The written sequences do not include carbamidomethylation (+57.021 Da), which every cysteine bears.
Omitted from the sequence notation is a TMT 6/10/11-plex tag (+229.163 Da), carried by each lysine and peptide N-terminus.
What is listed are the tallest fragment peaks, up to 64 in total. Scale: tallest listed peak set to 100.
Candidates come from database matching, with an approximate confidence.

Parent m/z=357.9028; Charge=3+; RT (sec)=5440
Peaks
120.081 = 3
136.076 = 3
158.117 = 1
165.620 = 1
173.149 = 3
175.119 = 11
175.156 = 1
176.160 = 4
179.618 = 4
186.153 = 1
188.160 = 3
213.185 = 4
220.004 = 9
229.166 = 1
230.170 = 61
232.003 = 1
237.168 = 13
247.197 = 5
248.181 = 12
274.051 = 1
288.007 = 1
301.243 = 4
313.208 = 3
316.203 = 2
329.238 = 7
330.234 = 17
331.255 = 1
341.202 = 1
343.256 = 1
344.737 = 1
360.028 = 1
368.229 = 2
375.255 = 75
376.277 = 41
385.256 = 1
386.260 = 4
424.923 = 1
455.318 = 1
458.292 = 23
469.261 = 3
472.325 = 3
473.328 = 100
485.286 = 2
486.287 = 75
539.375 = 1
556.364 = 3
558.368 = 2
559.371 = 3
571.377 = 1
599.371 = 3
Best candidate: GAAGLPK
Confidence: 0.75
Ion assignments: 376.277 (y1), 473.328 (y2), 237.168 (y2++), 486.287 (b4), 599.371 (b5), 455.318 (y2-H2O), 330.234 (a2), 458.292 (a4), 571.377 (a5), 230.170 (cleaved tag)

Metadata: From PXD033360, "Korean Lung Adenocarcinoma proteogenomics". Material from Homo sapiens was analysed. Sample details: material: lung tissue; clinical group: never-smoker lung adenocarcinoma without EGFR or ALK alteration; extract: tryptic peptides, high-pH reversed-phase fraction, global proteome; fraction: 4. Protease: trypsin. Spectra were recorded on Q Exactive using HCD fragmentation.